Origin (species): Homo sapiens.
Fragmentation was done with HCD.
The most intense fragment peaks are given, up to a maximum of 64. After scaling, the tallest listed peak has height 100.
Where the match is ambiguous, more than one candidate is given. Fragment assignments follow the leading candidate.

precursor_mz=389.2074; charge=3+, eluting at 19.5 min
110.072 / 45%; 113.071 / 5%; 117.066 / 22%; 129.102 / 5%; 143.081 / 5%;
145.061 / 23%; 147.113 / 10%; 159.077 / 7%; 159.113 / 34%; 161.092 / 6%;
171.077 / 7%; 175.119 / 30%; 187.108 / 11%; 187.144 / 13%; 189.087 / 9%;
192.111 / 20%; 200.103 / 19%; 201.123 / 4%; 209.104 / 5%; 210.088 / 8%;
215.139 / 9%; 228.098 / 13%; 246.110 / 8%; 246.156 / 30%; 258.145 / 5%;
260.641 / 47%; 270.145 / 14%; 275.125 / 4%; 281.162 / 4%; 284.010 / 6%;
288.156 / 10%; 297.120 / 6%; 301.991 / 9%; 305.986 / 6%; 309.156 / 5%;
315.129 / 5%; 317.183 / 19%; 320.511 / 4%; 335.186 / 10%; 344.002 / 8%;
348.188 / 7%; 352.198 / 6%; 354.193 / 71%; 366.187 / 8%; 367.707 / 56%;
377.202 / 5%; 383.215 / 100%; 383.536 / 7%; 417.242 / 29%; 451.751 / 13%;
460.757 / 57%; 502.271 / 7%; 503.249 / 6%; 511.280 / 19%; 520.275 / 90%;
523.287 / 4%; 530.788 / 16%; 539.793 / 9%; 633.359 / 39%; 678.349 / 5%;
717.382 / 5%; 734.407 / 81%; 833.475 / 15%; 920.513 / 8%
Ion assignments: 175.119 = y_1, 246.156 = y_2, 383.215 = y_3, 192.111 = y_3(2+), 520.275 = y_4, 260.641 = y_4(2+), 633.359 = y_5, 317.183 = y_5(2+), 734.407 = y_6, 367.707 = y_6(2+), 833.475 = y_7, 417.242 = y_7(2+), 920.513 = y_8, 460.757 = y_8(2+), 511.280 = y_9(2+), 539.793 = y_10(2+), 145.061 = b_2, 246.110 = b_3, 366.187 = y_3-NH3, 503.249 = y_4-NH3, 717.382 = y_6-NH3, 451.751 = y_8-H2O(2+), 502.271 = y_9-H2O(2+), 530.788 = y_10-H2O(2+), 228.098 = b_3-H2O, 315.129 = b_4-H2O, 117.066 = a_2, 383.536 = precursor-NH3(3+), 159.077 = internal-GT, 159.113 = internal-SV-CO, 161.092 = internal-TS-CO, 171.077 = internal-TS-H2O, 187.108 = internal-SV, 187.144 = internal-TL-CO, 189.087 = internal-TS, 201.123 = internal-VT, 209.104 = internal-HA, 215.139 = internal-TL, 270.145 = internal-TSV-H2O, 275.125 = internal-HH, 288.156 = internal-TSV, 352.198 = internal-TLH, 110.072 = H immonium
Best hit: SGTSVTLHHAR (99%)
PTMs: none
Chemical formula: C48H80N18O16
Share of listed intensity explained: 82%
Bond coverage: 10 of 10
Source protein: Surfactant-associated protein 2 (SFTA2, Q6UW10)
Observed mass: 1164.600 Da